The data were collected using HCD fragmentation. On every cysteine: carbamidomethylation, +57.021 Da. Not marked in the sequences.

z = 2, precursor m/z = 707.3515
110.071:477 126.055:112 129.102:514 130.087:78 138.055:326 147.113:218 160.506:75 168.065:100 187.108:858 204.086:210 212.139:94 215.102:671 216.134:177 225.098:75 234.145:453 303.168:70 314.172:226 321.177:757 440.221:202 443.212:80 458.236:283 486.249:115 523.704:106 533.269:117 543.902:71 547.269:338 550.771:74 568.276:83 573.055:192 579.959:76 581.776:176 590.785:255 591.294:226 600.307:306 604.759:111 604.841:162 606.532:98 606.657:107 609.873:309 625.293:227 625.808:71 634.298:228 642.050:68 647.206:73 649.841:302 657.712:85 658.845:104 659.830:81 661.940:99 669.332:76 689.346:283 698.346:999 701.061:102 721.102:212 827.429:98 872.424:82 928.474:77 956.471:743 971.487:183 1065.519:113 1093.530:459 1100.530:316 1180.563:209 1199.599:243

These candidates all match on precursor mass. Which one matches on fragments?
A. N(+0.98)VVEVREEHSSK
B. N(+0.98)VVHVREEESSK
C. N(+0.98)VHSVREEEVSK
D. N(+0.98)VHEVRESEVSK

N(+0.98)VVEVREEHSSK, listed as A.

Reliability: 0.99
Fragment matches: imm H at 110.071, y1-H2O at 129.102, y1-NH3 at 130.087, y1 at 147.113, a2 at 187.108, b2 at 215.102, y2-H2O at 216.134, int(HS) at 225.098, y2 at 234.145, y3-H2O at 303.168, b3 at 314.172, y3 at 321.177, y4-H2O at 440.221, b4 at 443.212, y4 at 458.236, y8(2+) at 486.249, b9(2+) at 547.269, y9(2+) at 550.771, b10-H2O(2+) at 581.776, b10(2+) at 590.785, y10-H2O(2+) at 591.294, y10(2+) at 600.307, b11-H2O(2+) at 625.293, b11(2+) at 634.298, y11(2+) at 649.841, parent-H2O(2+) at 698.346, b7 at 827.429, y7 at 872.424, a8 at 928.474, b8 at 956.471, y8 at 971.487, b9 at 1093.530, y9 at 1100.530, b10 at 1180.563, y10 at 1199.599